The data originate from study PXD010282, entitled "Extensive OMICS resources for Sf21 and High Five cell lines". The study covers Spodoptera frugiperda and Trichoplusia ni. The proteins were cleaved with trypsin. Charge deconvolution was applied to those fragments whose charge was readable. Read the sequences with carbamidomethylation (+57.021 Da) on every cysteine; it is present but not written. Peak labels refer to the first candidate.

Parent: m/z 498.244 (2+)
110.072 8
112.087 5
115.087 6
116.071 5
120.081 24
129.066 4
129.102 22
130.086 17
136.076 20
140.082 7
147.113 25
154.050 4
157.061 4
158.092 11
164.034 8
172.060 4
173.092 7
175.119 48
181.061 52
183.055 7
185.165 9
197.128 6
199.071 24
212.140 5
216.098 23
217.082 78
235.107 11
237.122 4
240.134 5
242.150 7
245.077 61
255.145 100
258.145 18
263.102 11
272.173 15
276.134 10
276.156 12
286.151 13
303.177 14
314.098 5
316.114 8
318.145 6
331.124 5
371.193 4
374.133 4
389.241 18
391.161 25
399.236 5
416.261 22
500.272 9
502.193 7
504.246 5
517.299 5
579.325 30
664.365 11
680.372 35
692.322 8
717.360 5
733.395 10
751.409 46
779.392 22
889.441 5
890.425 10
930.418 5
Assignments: 175.119 (y1 +R) | 303.177 (y2 +Q) | 416.261 (y3 +L) | 579.325 (y4 +Y) | 680.372 (y5 +T) | 751.409 (y6 +A) | 245.077 (b2 +DE) | 316.114 (b3 +A) | 158.092 (y1-17) | 286.151 (y2-17) | 399.236 (y3-17) | 733.395 (y6-18) | 217.082 (a2) | 112.087 (immonium R-17) | 136.076 (immonium Y)
Matches:
- DEATYLQR (99%)
Elemental formula: C42H66N12O16
Theoretical neutral mass: 994.4720 Da
Share of listed intensity explained: 39%
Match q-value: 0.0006
Precursor neutral mass: 994.473 Da
Stretches of unproven order: D1-E2